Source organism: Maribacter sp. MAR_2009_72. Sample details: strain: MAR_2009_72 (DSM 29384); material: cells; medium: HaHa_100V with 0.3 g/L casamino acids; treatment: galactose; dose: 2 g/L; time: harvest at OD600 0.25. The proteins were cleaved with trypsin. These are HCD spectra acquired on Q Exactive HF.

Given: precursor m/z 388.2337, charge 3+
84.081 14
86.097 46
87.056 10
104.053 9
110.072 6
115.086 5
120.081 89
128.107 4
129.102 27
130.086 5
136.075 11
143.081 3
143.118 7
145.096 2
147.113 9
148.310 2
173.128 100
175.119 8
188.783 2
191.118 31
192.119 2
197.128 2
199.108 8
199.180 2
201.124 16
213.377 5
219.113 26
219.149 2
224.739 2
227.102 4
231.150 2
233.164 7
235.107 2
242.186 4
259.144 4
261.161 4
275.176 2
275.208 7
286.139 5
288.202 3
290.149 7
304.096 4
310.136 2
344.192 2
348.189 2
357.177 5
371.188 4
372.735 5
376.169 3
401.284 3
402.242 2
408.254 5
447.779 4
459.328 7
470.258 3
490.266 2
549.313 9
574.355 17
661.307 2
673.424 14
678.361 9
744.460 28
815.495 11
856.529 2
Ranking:
  SLFAAVDALKK 99%
Chemical formula: C54H91N13O15; Calculated monoisotopic mass: 1161.6758 Da; Intensity explained: 77%; Backbone bonds with an ion: 8 of 10; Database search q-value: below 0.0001; Observed mass: 1161.679 Da; Order not shown by the fragments: S1-L2, A8-L9
Fragment matches: {"84.081": "imm. K-NH3", "86.097": "imm. L/I", "115.086": "int(AA-CO)", "120.081": "imm. F", "129.102": "y1-H2O", "130.086": "y1-NH3", "143.081": "int(AA)", "147.113": "y1", "173.128": "a2", "191.118": "int(FA-CO)", "201.124": "b2", "219.113": "int(FA)", "233.164": "int(LF-CO)", "242.186": "int(LK)", "261.161": "int(LF)", "275.208": "y2", "286.139": "int(AVD)", "290.149": "int(FAA)", "348.189": "b3", "357.177": "int(AAVD)", "372.735": "y7++", "408.254": "y8++", "459.328": "y4", "490.266": "b5", "574.355": "y5", "673.424": "y6", "744.460": "y7", "815.495": "y8"}